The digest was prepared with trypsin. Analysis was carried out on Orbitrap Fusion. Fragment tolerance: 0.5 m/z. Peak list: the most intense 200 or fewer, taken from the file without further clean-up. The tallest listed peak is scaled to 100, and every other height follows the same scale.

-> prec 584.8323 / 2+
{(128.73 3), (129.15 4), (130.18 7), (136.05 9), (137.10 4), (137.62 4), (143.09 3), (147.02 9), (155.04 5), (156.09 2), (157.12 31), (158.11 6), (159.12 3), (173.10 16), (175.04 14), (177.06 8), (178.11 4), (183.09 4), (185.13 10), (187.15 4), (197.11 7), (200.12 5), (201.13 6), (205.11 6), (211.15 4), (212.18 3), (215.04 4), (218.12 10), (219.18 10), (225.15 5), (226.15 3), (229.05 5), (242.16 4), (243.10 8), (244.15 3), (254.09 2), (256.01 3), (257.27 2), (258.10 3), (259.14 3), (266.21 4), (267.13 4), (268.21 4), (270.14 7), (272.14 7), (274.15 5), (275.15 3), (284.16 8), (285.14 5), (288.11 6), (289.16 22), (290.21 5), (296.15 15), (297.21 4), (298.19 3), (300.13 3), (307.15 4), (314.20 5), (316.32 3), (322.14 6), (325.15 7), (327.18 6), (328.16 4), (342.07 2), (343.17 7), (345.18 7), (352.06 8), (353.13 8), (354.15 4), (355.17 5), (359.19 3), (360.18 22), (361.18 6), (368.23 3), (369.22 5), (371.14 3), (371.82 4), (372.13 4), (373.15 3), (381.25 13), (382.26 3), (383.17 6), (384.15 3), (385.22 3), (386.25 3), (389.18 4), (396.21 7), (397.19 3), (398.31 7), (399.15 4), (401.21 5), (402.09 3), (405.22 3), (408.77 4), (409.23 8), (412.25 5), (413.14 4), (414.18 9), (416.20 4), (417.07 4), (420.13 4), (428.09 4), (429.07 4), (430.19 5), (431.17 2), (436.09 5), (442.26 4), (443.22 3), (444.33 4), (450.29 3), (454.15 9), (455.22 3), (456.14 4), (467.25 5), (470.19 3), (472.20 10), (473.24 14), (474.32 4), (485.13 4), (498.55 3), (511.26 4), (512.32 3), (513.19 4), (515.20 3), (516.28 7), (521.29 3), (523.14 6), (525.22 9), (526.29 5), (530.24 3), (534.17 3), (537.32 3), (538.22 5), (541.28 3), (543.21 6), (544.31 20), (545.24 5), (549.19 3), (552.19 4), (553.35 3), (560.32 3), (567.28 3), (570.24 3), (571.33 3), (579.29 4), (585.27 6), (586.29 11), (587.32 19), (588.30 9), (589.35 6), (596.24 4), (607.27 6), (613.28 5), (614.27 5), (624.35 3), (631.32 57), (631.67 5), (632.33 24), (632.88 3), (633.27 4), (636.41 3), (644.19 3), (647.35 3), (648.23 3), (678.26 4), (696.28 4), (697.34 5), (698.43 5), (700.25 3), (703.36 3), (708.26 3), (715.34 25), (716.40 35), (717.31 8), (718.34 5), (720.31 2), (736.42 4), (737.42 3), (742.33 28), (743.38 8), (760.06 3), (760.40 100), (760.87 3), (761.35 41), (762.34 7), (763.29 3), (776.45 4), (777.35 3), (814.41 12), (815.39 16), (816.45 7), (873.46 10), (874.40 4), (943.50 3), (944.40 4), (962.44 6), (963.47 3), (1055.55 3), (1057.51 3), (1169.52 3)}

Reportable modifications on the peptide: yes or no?
Yes, it is modified: cyclisation to pyroglutamate on the N-terminus.

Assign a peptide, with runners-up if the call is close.
1. [Gln->pyro-Glu]-QIAIESALAAAK (firm)

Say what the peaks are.
760.40	y_8
631.32	y_7
742.33	y_8-H2O
360.18	y_4
289.16	y_3
544.31	y_6
296.15	b_3
473.24	y_5
381.25	a_4
873.46	y_9
218.12	y_2
147.02	y_1
409.23	b_4
197.11	a_2
361.18	y_4 isotope
607.27	b_6-H2O
538.22	b_5
545.24	y_6 isotope
225.15	b_2
874.40	y_9 isotope
474.32	y_5 isotope
696.28	b_7

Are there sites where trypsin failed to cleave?
Missed cleavages: none.

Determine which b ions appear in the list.
b2, b3, b4, b5 and b7.